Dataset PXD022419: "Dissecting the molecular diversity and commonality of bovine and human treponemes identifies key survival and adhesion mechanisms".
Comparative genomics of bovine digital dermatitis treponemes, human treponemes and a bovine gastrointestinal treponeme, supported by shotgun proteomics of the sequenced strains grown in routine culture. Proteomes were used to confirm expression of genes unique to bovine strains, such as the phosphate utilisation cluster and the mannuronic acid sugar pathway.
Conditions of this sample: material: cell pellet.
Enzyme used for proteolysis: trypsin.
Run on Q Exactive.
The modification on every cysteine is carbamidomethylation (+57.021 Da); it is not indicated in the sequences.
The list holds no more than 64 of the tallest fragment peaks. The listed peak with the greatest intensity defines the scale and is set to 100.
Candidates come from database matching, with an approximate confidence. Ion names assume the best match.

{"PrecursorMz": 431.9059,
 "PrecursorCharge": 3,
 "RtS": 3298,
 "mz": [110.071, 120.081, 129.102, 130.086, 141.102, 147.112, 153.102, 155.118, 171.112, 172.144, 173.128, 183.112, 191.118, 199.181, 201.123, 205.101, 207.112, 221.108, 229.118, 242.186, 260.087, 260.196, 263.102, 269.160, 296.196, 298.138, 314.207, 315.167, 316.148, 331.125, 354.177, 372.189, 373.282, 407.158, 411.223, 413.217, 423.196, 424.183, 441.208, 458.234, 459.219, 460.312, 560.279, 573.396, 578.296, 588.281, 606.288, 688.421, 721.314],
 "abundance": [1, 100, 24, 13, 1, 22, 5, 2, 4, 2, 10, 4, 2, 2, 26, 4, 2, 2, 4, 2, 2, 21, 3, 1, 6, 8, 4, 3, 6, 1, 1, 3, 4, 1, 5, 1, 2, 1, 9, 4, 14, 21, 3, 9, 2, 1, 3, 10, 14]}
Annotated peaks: {"120.081": "imm. F", "129.102": "y1-H2O+", "130.086": "y1-NH3+", "147.112": "y1+", "172.144": "a2+", "173.128": "int. LS-CO", "183.112": "b2-NH3+", "201.123": "int. LS", "221.108": "b5-H2O++", "229.118": "int. DL", "242.186": "y2-H2O+", "260.087": "int. DGS", "260.196": "y2+", "263.102": "int. FD", "296.196": "int. LSL-H2O", "298.138": "b3-NH3+", "314.207": "int. LSL", "315.167": "b3+", "316.148": "int. DLS", "331.125": "int. ADGS", "354.177": "b4-H2O+", "372.189": "b4+", "373.282": "y3+", "407.158": "int. DGSF", "441.208": "b5-H2O+", "459.219": "b5+", "460.312": "y4+", "573.396": "y5+", "578.296": "a6+", "588.281": "b6-H2O+", "606.288": "b6+", "688.421": "y6+", "721.314": "b7+"}
Ranking:
1. KADGSFDLSLLK | 99%
Modified residues: none; Molecular formula: C58H96N14O19; Theoretical neutral mass: 1292.6976 Da; Backbone bonds with an ion: 9 of 11; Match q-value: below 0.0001; Source protein: Phosphate/phosphite/phosphonate ABC transporter, periplasmic binding protein (HMPREF9195_00024, A0AA87TFY4)